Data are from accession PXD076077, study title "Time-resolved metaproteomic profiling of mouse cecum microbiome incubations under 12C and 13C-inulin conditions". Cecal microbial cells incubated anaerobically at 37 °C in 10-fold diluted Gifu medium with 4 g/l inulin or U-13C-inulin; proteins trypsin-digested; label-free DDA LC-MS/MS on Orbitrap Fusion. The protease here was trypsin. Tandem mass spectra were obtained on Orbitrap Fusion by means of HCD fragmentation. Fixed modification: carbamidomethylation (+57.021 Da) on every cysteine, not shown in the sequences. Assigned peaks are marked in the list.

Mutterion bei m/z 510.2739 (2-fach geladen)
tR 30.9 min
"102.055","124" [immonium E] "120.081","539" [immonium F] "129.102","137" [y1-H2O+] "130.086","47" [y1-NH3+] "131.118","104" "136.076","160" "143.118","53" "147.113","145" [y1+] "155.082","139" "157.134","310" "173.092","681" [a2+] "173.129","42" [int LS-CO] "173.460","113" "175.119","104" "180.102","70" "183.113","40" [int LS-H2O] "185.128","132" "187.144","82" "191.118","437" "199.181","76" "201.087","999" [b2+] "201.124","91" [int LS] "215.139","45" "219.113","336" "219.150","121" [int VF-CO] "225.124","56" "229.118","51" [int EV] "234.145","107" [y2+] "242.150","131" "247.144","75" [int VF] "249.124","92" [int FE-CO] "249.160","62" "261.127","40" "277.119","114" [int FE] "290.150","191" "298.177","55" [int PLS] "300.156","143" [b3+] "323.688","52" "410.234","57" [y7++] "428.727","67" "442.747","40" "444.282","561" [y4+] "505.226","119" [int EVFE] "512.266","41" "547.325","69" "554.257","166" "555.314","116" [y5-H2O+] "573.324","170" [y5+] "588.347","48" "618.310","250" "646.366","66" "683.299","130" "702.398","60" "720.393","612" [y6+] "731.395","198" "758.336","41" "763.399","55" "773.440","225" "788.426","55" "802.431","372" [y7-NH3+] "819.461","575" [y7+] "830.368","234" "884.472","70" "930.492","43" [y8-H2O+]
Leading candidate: AEVFEPLSK (prob. 99%)
Modified residues: none; Chemical formula: C47H74N10O15; Calculated mass: 1018.5335 Da; Intensity explained: 58%; Cleavages seen: 6 of 8; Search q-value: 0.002; Precursor neutral mass: 1018.533 Da; Termini: one end was not made by the enzyme